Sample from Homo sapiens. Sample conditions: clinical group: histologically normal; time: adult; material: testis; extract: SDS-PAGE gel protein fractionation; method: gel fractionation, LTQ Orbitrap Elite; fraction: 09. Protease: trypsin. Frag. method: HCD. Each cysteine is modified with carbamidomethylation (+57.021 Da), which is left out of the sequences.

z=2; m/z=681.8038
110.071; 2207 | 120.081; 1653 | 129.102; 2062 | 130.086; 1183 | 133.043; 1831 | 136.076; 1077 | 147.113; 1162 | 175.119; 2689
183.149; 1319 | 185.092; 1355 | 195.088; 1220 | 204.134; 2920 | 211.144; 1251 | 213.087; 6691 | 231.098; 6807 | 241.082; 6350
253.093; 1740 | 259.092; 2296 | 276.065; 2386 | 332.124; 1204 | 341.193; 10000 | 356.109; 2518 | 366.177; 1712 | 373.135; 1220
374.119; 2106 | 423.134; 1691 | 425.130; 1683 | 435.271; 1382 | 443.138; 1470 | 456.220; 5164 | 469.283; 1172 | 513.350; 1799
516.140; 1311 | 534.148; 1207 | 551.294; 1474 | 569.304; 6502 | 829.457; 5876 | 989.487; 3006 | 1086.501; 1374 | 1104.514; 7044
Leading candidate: [Acetyl]-SEDCFILDHGK 99%
Mods: acetylation on the N-terminus
Formula: C58H87N15O21S
Calculated monoisotopic mass: 1361.5922 Da
Matched intensity: 78%
From protein: Gelsolin (GSN, P06396)
Location: 328-338
Protein's organism: Homo sapiens
Order not fixed by the main ion series: S1-E2, F5-I6
Matched peaks:
- 110.071: immonium H
- 120.081: immonium F
- 129.102: y(1)-H2O
- 130.086: y(1)-NH3
- 133.043: immonium C(cam)
- 147.113: y(1)
- 195.088: int. HG
- 204.134: y(2)
- 231.098: a(2)
- 241.082: b(2)-H2O
- 253.093: int. DH
- 259.092: b(2)
- 276.065: int. DC
- 341.193: y(3)
- 356.109: b(3)-H2O
- 366.177: int. LDH
- 374.119: b(3)
- 423.134: int. DCF
- 456.220: y(4)
- 516.140: b(4)-H2O
- 534.148: b(4)
- 551.294: y(5)-H2O
- 569.304: y(5)
- 829.457: y(7)
- 989.487: y(8)
- 1086.501: y(9)-H2O
- 1104.514: y(9)